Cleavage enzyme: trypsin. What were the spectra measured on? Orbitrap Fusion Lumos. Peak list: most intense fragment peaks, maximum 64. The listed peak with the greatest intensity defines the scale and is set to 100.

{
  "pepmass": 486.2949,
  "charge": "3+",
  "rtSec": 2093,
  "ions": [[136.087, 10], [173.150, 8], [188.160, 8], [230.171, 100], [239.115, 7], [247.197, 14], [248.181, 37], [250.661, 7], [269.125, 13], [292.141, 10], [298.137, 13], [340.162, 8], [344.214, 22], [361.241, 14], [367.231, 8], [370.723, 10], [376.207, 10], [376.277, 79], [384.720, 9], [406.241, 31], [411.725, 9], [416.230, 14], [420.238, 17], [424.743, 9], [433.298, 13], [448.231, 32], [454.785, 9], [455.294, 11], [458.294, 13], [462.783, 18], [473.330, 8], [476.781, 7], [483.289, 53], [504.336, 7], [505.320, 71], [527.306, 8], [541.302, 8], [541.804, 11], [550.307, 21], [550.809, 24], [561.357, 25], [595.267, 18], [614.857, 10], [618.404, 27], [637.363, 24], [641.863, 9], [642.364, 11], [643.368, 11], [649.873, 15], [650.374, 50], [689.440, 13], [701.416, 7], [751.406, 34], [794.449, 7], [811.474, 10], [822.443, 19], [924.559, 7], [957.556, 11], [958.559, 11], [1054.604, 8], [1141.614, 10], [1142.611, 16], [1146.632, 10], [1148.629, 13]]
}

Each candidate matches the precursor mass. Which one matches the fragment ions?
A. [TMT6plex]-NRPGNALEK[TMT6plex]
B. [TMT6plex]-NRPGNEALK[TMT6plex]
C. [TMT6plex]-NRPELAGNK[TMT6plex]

A, that is, [TMT6plex]-NRPGNALEK[TMT6plex]. The b and y ions that match come to 11 for A, 7 for B and 5 for C.

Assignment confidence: 0.99
Labelled peaks:
- 230.171: tag ion
- 250.661: b2++
- 269.125: internal PGN
- 340.162: internal PGNA
- 344.214: b1
- 376.207: b5-NH3++
- 376.277: y1
- 384.720: b5++
- 411.725: b6-NH3++
- 420.238: b6++
- 476.781: b7++
- 483.289: b2-NH3
- 505.320: y2
- 541.302: b8++
- 541.804: b8++ M+1
- 618.404: y3
- 637.363: b4-NH3
- 689.440: y4
- 751.406: b5-NH3
- 822.443: b6-NH3
- 957.556: y7
- 958.559: y7 M+1